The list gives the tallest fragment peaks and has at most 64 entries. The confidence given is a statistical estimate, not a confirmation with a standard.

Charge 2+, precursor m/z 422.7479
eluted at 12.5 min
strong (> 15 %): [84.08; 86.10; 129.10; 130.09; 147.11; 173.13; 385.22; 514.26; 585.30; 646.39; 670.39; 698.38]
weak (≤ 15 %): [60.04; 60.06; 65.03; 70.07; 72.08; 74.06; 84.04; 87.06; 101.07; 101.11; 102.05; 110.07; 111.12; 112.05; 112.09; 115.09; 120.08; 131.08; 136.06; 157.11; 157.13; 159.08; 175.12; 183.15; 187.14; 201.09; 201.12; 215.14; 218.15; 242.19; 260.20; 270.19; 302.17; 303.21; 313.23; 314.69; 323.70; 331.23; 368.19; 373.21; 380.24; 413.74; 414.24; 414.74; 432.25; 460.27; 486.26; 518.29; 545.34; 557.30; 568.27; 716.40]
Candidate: RIDEALK 99%
Monoisotopic mass: 843.4814 Da
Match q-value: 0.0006
Organism: Caulobacter vibrioides
Residues the ladder does not order: R1-I2
Annotation: [(147.11, "y1"), (260.20, "y2"), (331.23, "y3"), (460.27, "y4"), (270.19, "b2"), (385.22, "b3"), (514.26, "b4"), (585.30, "b5"), (698.38, "b6"), (129.10, "y1-H2O"), (130.09, "y1-NH3"), (242.19, "y2-H2O"), (368.19, "b3-NH3"), (568.27, "b5-NH3"), (486.26, "a4"), (557.30, "a5"), (670.39, "a6"), (413.74, "prec-H2O++"), (414.24, "prec-NH3++"), (201.09, "internal EA"), (84.04, "imm(E-H2O)"), (84.08, "imm(K-NH3)"), (86.10, "imm(L/I)"), (101.11, "imm(K)"), (102.05, "imm(E)"), (112.09, "imm(R-NH3)")]

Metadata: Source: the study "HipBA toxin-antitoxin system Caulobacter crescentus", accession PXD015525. The sample was obtained from Caulobacter vibrioides NA1000. The sample: strain: NA1000; material: cells; genotype: wild type; time: exponential phase; medium: PYE; extract: SCX fraction, IMAC phosphopeptide enrichment. The protein sample was treated with trypsin for digestion. Tandem mass spectra were obtained on Q Exactive by means of HCD fragmentation.